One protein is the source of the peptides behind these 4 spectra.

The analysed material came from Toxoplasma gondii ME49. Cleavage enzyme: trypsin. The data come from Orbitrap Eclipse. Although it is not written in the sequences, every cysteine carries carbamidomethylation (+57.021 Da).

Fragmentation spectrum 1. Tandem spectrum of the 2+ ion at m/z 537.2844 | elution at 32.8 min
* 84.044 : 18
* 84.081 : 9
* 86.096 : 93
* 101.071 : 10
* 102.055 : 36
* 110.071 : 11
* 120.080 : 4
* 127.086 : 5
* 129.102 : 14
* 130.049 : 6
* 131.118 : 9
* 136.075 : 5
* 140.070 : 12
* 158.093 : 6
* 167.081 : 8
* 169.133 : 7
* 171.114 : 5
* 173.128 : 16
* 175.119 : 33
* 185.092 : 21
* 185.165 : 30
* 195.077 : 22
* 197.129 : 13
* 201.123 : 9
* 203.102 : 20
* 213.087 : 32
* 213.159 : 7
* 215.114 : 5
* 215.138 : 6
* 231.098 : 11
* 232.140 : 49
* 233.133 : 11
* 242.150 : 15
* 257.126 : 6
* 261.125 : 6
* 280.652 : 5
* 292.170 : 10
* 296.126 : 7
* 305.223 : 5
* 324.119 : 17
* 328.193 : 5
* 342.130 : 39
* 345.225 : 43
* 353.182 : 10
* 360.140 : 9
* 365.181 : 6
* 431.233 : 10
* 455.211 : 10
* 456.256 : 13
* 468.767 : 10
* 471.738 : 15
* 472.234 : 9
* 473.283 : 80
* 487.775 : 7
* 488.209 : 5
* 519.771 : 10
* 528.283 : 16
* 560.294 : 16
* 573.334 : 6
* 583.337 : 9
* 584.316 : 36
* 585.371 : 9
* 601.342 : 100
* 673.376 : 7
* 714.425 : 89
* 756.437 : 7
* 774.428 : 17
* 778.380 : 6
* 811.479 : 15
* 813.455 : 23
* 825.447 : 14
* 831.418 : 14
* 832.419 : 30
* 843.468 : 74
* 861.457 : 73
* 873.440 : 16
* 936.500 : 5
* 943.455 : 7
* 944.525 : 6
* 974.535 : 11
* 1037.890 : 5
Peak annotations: {"imm. E-18": 84.04, "imm. L/I": 86.10, "imm. Q": 101.07, "a_1": 102.06, "y_1-17": 158.09, "int. LG": 171.11, "y_1": 175.12, "a_2": 203.10, "b_2-18": 213.09, "y_2-17": 215.11, "b_2": 231.10, "y_2": 232.14, "int. LQ": 242.15, "int. QQ": 257.13, "b_3-18": 342.13, "y_3": 345.23, "b_3": 360.14, "b_4-18": 455.21, "y_4-17": 456.26, "y_4": 473.28, "precursor-18^2+": 528.28, "y_5-17": 584.32, "y_5": 601.34, "y_6": 714.43, "y_7": 843.47, "y_8": 944.53}
Peptide matches:
1) ETELQQLGR: 0.99

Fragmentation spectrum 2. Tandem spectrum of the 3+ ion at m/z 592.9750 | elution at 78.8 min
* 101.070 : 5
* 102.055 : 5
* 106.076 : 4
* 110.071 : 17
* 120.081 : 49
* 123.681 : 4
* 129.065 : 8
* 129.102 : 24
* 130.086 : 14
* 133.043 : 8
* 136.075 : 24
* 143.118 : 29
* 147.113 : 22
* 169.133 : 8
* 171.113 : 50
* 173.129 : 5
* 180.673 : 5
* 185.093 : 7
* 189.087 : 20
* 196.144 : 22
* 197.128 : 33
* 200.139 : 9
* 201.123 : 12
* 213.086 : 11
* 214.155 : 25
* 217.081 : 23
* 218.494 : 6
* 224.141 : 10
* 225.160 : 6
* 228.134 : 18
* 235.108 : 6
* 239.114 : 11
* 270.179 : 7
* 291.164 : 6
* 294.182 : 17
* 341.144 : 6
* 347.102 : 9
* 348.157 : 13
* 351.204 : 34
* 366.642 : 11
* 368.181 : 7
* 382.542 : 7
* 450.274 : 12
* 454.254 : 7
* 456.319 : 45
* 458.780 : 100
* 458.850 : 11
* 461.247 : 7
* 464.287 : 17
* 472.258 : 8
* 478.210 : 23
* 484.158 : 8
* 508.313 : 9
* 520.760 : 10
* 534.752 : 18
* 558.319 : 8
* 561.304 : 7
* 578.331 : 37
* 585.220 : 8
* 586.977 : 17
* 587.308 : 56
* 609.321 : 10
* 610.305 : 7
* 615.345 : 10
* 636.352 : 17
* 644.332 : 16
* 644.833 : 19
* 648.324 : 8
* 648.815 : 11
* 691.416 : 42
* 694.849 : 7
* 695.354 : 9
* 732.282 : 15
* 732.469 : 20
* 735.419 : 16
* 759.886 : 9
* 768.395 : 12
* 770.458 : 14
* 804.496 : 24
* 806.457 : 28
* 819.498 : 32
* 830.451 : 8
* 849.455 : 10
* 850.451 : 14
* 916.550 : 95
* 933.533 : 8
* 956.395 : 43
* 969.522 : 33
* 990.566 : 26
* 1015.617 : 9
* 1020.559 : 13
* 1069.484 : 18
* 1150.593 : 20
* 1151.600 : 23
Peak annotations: {"a_1": 101.07, "imm. E": 102.06, "imm. H": 110.07, "imm. F": 120.08, "y_1-18": 129.10, "y_1-17": 130.09, "imm. C(cam)": 133.04, "y_1": 147.11, "a_2": 214.16, "b_2-18": 224.14, "y_2": 294.18, "int. CGE": 347.10, "y_3": 351.20, "y_4": 464.29, "b_4-18": 472.26, "b_8-18^2+": 478.21, "int. HCGE": 484.16, "b_9-18^2+": 534.75, "y_5-17": 561.30, "y_5": 578.33, "precursor-18^3+": 586.98, "precursor-17^3+": 587.31, "b_5-18": 609.32, "b_5-17": 610.31, "y_11^2+": 644.33, "y_11^2+ iso1": 644.83, "b_11-18^2+": 648.32, "b_11-17^2+": 648.82, "y_6": 691.42, "y_12^2+": 694.85, "y_12^2+ iso1": 695.35, "y_13-17^2+": 759.89, "y_13^2+": 768.40, "y_7": 804.50, "y_8": 933.53, "b_8-17": 956.40, "y_9": 990.57, "b_9-17": 1069.48, "y_10": 1150.59, "y_10 iso1": 1151.60}
Peptide matches:
1) QIFTHCGEILNIGFK: 0.99

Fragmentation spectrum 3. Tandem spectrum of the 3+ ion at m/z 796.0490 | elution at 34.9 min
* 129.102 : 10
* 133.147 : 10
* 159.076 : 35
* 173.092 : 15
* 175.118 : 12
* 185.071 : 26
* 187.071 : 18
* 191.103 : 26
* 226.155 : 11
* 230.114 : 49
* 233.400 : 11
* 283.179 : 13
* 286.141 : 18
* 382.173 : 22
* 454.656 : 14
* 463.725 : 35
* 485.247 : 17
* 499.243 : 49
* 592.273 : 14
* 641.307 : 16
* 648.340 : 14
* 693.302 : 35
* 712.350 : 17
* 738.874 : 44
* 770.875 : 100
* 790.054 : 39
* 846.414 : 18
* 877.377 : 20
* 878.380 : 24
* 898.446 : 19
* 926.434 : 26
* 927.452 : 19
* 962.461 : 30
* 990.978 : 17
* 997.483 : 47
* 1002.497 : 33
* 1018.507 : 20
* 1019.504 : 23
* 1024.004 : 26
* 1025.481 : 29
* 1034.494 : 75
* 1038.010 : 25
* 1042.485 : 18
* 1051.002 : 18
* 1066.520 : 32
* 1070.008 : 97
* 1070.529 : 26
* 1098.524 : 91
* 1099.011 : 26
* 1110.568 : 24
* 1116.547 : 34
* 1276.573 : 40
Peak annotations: {"a_2": 159.08, "y_2-18": 173.09, "b_2": 187.07, "y_2": 191.10, "int. PK": 226.16, "y_3-18": 230.11, "int. GPK": 283.18, "b_3": 286.14, "b_9^2+": 463.73, "b_10^2+": 499.24, "b_7-17": 648.34, "b_15^2+": 770.88, "precursor-18^3+": 790.05, "b_18^2+": 898.45, "b_9": 926.43, "b_19^2+": 962.46, "b_20^2+": 990.98, "b_10": 997.48, "y_11": 1002.50, "b_21-18^2+": 1025.48, "b_21^2+": 1034.49, "y_12-17": 1042.49, "y_22^2+": 1051.00, "b_22^2+": 1070.01, "b_23^2+": 1098.52, "b_11": 1110.57, "y_13": 1116.55, "y_14": 1276.57}
Peptide matches:
1) DAVGPKPM[+15.9949]NALCGGRPGTQGSAGTA: 0.99

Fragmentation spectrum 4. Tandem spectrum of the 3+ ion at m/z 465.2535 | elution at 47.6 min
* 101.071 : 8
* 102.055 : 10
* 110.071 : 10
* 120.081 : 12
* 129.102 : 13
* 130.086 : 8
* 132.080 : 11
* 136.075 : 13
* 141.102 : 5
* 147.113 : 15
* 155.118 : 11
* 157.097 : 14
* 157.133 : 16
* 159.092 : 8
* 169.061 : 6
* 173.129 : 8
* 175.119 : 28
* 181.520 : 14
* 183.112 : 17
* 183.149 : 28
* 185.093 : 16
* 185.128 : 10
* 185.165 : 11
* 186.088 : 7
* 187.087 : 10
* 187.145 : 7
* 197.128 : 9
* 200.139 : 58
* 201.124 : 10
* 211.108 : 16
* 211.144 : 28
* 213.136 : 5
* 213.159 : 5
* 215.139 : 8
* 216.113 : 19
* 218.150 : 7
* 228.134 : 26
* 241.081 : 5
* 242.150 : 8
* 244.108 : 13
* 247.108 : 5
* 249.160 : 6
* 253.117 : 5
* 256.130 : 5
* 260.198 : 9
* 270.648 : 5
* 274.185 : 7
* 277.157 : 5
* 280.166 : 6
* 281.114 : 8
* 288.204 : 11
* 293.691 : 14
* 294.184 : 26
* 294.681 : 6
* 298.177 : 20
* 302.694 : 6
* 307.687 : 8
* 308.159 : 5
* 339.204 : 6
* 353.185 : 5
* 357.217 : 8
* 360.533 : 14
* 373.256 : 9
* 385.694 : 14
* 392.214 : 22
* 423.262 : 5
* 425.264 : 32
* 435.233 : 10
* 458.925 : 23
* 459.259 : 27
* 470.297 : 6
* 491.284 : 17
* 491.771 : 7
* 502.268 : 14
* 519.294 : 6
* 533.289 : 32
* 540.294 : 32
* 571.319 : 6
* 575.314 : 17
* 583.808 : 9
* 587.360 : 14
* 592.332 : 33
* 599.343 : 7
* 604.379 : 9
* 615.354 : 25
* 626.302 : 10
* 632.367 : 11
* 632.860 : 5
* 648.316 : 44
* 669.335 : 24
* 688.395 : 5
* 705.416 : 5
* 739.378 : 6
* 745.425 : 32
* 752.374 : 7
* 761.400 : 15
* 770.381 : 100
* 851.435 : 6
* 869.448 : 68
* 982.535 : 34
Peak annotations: {"imm. E": 102.06, "imm. H": 110.07, "y_1": 175.12, "a_2": 200.14, "b_2-17": 211.11, "y_3^2+": 213.14, "b_2": 228.13, "y_4^2+": 270.65, "int. LSP-18": 280.17, "y_2": 288.20, "int. LSP": 298.18, "y_9^3+": 360.53, "y_6^2+": 385.69, "y_3": 425.26, "y_7^2+": 435.23, "y_8^2+": 491.77, "y_4": 540.29, "y_10^2+": 583.81, "y_5": 669.34, "y_6-18": 752.37, "y_6": 770.38, "y_7-18": 851.44, "y_7": 869.45, "y_8": 982.54}
Peptide matches:
1) NLSPLVTEDHIR: 0.99

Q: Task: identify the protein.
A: RNA recognition motif-containing protein (TGME49_294710, A0A125YVJ3).

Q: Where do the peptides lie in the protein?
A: NLSPLVTEDHIR (27-38), QIFTHCGEILNIGFK (39-53), ETELQQLGR (268-276), DAVGPKPMNALCGGRPGTQGSAGTA (1127-1151).

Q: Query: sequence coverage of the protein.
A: The peptides include 61 of the 1151 residues of the protein (5%).